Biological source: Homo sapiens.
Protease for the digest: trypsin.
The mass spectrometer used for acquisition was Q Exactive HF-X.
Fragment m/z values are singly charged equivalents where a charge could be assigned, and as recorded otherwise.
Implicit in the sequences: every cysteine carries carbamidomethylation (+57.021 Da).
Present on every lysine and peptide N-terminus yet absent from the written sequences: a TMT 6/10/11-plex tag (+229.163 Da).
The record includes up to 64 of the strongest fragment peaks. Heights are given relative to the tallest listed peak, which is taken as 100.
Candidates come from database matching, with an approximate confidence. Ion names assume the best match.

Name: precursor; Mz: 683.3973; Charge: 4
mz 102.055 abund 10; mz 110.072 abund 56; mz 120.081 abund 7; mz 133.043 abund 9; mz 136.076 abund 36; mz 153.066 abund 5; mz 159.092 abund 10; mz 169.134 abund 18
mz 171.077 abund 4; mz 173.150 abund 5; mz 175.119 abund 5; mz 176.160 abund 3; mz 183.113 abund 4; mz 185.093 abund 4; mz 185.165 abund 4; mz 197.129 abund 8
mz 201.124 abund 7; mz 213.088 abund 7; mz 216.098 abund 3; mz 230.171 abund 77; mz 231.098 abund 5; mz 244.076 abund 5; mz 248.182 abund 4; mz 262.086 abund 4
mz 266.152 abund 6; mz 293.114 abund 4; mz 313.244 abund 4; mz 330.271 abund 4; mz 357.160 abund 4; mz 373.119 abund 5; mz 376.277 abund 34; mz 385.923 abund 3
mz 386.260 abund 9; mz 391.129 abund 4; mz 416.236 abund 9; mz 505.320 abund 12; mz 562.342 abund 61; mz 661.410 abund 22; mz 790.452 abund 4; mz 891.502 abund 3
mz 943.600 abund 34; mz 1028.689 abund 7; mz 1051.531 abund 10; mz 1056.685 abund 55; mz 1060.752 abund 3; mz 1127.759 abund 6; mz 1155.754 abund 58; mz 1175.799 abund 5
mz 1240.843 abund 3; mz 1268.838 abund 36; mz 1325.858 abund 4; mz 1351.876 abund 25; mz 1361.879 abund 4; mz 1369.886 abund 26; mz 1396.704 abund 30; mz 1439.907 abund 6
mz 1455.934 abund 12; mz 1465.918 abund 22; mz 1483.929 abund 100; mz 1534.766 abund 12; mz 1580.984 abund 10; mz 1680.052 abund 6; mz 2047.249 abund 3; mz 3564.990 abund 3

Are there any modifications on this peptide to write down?
No.

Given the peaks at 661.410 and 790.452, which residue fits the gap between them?
Here the gap is 129.042, a match for glutamate (E) with its residue mass of 129.043.

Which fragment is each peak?
y1 at 376.277; y2 at 505.320; y3 at 562.342; y4 at 661.410; y5 at 790.452; y6 at 891.502; y7 at 1051.531; b2 at 416.236; b5 at 943.600; b6 at 1056.685; b7 at 1155.754; b8 at 1268.838; b9 at 1369.886; b10 at 1483.929; b11 at 1580.984; b12 at 1680.052; b9-H2O at 1351.876; b10-H2O at 1465.918; a6 at 1028.689; a7 at 1127.759; a8 at 1240.843; a10 at 1455.934; internal PV-CO at 169.134; internal PV at 197.129; internal TE-H2O at 213.088; internal TN at 216.098; internal TE at 231.098; internal CT-H2O at 244.076; internal CT at 262.086; internal PVC at 357.160; internal CTE-H2O at 373.119; internal CTE at 391.129; Imm-E at 102.055; Imm-C(cam) at 133.043; intact tag at 230.171

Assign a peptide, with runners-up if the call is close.
ADLGKIVLTNPVCTEVGEK [near certain]